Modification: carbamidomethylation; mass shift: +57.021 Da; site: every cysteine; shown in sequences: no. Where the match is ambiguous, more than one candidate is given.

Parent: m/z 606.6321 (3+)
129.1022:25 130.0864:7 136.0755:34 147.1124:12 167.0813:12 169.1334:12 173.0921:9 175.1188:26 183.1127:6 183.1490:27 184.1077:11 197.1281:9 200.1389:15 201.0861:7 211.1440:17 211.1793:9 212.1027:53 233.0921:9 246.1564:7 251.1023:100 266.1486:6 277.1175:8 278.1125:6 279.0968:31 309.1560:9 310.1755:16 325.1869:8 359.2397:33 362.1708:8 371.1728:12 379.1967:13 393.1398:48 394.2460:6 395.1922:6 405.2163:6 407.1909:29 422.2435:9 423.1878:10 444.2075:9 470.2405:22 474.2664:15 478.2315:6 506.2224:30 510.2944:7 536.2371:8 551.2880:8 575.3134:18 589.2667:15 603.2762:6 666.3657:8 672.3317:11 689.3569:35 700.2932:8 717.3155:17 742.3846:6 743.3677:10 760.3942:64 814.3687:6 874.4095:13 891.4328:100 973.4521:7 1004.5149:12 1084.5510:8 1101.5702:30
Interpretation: DYNLPNPLMANTDLAR
Probability: 99%
Not ruled out: none
Theoretical neutral mass: 1816.8778 Da | Error: -1.8 ppm | Explained intensity: 72% | Bonds covered: 14 of 15 | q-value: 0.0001 | Taxon: Aedes aegypti | Neutral mass: 1816.874 Da
Assignments: 891.4328 = y8 | 251.1023 = a2 | 760.3942 = y7 | 212.1027 = int. PN | 393.1398 = b3 | 689.3569 = y6 | 136.0755 = imm Y | 359.2397 = y3 | 279.0968 = b2 | 506.2224 = b4 | 1101.5702 = y10 | 183.1490 = int. LP-CO | 175.1188 = y1 | 575.3134 = y5 | 211.1440 = int. LP | 717.3155 = b6 | 474.2664 = y4 | 874.4095 = y8-NH3 | 1004.5149 = y9 | 184.1077 = int. PN-CO | 672.3317 = y6-NH3 | 743.3677 = y7-NH3 | 309.1560 = int. PNP | 444.2075 = int. NTDL | 551.2880 = y10^2+ | 700.2932 = b6-NH3 | 325.1869 = int. NLP | 1084.5510 = y10-NH3 | 246.1564 = y2 | 278.1125 = int. YN | 478.2315 = a4 | 814.3687 = b7 | 742.3846 = y7-H2O | 603.2762 = b5

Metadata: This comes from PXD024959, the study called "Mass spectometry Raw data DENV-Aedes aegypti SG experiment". Organisms in this study: Aedes aegypti and Dengue virus. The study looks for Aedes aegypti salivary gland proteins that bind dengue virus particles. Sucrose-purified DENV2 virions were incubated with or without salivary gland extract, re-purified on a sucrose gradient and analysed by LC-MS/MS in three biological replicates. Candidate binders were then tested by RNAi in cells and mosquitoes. Proteins were proteolysed with trypsin.